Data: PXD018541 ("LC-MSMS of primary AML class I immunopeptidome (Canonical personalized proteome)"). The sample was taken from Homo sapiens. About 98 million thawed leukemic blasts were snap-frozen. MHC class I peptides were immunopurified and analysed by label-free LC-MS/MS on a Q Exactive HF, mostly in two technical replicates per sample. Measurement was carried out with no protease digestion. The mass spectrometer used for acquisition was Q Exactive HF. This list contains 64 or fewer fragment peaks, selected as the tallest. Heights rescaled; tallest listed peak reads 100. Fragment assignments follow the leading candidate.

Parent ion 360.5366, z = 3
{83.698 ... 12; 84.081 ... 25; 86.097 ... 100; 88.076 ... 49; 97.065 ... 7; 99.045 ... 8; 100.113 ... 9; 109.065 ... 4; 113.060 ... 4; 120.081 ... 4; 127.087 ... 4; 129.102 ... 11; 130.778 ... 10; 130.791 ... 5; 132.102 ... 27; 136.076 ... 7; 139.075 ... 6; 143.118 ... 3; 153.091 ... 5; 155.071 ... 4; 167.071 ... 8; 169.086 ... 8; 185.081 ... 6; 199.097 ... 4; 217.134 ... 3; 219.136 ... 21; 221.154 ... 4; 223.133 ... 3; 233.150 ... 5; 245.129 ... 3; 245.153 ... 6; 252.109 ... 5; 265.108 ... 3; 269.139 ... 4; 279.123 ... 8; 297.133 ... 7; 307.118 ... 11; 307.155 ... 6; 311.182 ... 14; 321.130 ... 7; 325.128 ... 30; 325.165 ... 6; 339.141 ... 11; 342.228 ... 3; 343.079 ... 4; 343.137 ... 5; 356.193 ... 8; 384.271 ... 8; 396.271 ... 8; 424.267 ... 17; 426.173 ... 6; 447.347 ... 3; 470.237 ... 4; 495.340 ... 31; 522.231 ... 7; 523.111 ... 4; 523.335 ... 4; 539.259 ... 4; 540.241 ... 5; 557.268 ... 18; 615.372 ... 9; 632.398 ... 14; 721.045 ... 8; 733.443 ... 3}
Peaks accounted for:
132.102 y1 +L
219.136 y2 +S
356.193 y3 +H
470.237 y4 +N
557.268 y5 +S
311.182 b3 +GPR
424.267 b4 +L
523.335 b5 +V
539.259 y5-H2O
540.241 y5-NH3
127.087 a2
396.271 a4
495.340 a5
321.130 int SNH-H2O
339.141 int SNH
426.173 int SNHS
86.097 imm(L/I)
Likeliest peptide: GPRLVSNHSL (firm, 99%)
PTMs: none; Theoretical neutral mass: 1078.5883 Da; Mass error: -0.3 ppm; Explained intensity: 44%; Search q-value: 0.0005; Protein's organism: Homo sapiens; Stretches of unproven order: G1-R3